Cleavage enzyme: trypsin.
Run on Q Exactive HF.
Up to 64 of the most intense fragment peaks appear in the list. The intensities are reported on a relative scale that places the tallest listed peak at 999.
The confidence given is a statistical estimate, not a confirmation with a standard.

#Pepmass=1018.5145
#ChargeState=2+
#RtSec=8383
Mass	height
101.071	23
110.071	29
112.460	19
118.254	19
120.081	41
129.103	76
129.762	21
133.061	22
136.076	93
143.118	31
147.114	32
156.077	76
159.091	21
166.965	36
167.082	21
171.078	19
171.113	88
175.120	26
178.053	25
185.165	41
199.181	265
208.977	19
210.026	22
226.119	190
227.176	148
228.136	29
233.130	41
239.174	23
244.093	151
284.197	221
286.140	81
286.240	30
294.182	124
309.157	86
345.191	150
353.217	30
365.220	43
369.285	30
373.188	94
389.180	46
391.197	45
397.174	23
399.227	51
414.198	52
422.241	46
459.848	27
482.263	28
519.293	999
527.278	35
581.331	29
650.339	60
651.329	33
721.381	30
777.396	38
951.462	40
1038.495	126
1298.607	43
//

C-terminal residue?
Lysine, i.e. K.

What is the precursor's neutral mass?
2035.014 Da; that is (m/z − 1.00728) times 2.

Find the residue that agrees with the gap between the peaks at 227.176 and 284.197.
The difference is 57.021, which corresponds to glycine (G), residue mass 57.021.

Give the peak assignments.
147.11 y1; 294.18 y2; 365.22 y3; 422.24 y4; 519.29 y5; 650.34 y6; 721.38 y7; 951.46 y9; 1038.50 y10; 227.18 b2; 284.20 b3; 129.10 y1-18; 199.18 a2; 143.12 int. IG-28; 171.11 int. IG; 226.12 int. PGA; 228.14 int. QV; 244.09 int. DQ; 286.14 int. GLD; 373.19 int. PGAF; 399.23 int. IGLD; 414.20 int. GLDQ; 101.07 imm(Q); 120.08 imm(F)

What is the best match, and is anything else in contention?
IIGLDQVAGMSETAMPGAFK
Reliability: 0.99

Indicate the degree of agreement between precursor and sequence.
Theoretical m/z 1018.5132; mass error +1.3 ppm.

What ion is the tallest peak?
m/z 519.293, ion y5, the last 5 residues (PGAFK), charge 1+.

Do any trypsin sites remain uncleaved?
None present.